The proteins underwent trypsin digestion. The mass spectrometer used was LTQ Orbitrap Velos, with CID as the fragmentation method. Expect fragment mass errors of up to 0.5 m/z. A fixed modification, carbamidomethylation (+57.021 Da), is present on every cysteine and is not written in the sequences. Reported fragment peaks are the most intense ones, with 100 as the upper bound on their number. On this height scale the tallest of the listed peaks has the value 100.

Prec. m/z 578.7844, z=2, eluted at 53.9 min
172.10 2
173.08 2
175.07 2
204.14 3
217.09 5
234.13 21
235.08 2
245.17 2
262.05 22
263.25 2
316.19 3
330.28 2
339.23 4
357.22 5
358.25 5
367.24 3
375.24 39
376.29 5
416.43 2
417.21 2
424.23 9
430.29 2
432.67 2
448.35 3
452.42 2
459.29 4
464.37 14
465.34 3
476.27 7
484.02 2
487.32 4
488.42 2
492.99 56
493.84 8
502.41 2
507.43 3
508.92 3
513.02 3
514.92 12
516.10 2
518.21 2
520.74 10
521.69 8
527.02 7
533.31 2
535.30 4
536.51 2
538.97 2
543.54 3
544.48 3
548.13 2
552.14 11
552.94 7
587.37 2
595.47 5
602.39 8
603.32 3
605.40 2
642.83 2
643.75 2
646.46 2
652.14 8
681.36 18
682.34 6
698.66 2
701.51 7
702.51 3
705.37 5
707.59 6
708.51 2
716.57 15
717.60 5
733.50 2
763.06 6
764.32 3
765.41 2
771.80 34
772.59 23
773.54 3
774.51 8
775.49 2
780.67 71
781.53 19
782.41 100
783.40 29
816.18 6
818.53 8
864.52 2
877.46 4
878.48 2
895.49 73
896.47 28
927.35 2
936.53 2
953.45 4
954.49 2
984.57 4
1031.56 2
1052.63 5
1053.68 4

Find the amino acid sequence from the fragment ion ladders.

Precursor m/z = 578.7844, charge = 2+, neutral mass = 1155.554 Da.

y series, C-terminal residue first, counted from water plus a proton (19.018):
y2 204.14: +185.12 = a gap that could be A + N, or G + K/Q
y3 367.24: +163.10 = Y
y4 424.23: +56.99 = G
y5 552.14: +127.91 = K/Q
y6 681.36: +129.22 = E
y7 782.41: +101.05 = T
y8 895.49: +113.08 = L/I
End of the y ladder to MH+: 261.07 = a gap that could be C(+57.02) + T, or F + N, or M(+15.99) + N

Here is the b series, read from the N-terminus and starting from a proton (1.007):
b2 262.05: +261.04 = a gap that could be C(+57.02) + T, or F + N, or M(+15.99) + N
b3 375.24: +113.19 = L/I
b4 476.27: +101.03 = T
b6 733.50: +257.23 = a gap that could be A + W, or C(+57.02) + P, or E + K/Q, or R + T
b8 953.45: +219.95 = a gap that could be G + Y
Step from the last b ion to MH+ less water: 185.10 = a gap that could be A + N, or G + K/Q

Reading, N- to C-terminus: (261.04 Da)LTE(K/Q)GY(185.12 Da) (unresolved stretches are given as masses). Mass does not tell L from I, so L stands for either.

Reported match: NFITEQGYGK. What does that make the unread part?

NF weighs 261.111, for the gap of 261.04.
GK weighs 185.116, for the gap of 185.12.
Whole peptide: calculated 1155.556 Da, measured 1155.554.

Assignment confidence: firm, 99%
What each peak is: 204.14 y2; 234.13 a2; 262.05 b2; 357.22 b3-H2O; 358.25 b3-NH3; 367.24 y3; 375.24 b3; 376.29 b3 iso1; 424.23 y4; 459.29 b4-NH3; 476.27 b4; 535.30 y5-NH3; 552.14 y5; 681.36 y6; 682.34 y6 iso1; 705.37 a6; 733.50 b6; 764.32 y7-H2O; 782.41 y7; 783.40 y7 iso1; 877.46 y8-H2O; 895.49 y8; 896.47 y8 iso1; 936.53 b8-NH3; 953.45 b8; 954.49 b8 iso1